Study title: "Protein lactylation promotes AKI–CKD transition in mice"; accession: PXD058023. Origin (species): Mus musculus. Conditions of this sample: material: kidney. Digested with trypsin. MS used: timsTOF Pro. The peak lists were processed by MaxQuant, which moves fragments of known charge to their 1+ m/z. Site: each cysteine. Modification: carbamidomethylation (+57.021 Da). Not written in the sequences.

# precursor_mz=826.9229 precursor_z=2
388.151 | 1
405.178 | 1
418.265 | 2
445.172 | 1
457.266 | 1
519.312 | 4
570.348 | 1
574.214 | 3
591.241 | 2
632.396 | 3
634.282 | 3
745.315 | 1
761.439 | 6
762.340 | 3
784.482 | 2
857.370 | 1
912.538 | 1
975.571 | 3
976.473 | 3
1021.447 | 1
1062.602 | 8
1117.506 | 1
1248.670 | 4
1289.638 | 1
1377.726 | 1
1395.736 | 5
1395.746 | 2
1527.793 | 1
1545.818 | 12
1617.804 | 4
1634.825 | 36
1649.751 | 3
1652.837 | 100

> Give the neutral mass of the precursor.
1651.831 Da, where the mass equals 2 times (m/z − 1.00728).

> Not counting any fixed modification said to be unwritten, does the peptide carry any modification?
Yes, the peptide has hydroxyisobutyrylation on K7.

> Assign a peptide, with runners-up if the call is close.
QEFGESK[hydroxyisobutyryl]EITSAIK, 0.90

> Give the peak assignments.
388.151  b3-NH3
405.178  b3
418.265  y4
445.172  b4-NH3
457.266  K[hydroxyisobutyryl]EI internal
519.312  y5
574.214  b5-NH3
591.241  b5
632.396  y6
761.439  y7
975.571  y8
1021.447  b8
1062.602  y9
1117.506  b9-NH3
1248.670  y11
1377.726  y12-H2O
1395.736  y12
1652.837  prec

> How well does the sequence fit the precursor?
Computed m/z 826.9225, giving +0.5 ppm error.

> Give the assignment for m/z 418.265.
The m/z 418.265 peak is y4, meaning the last 4 residues (SAIK), charge 1+.

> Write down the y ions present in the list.
y4, y5, y6, y7, y8, y9, y11 and y12.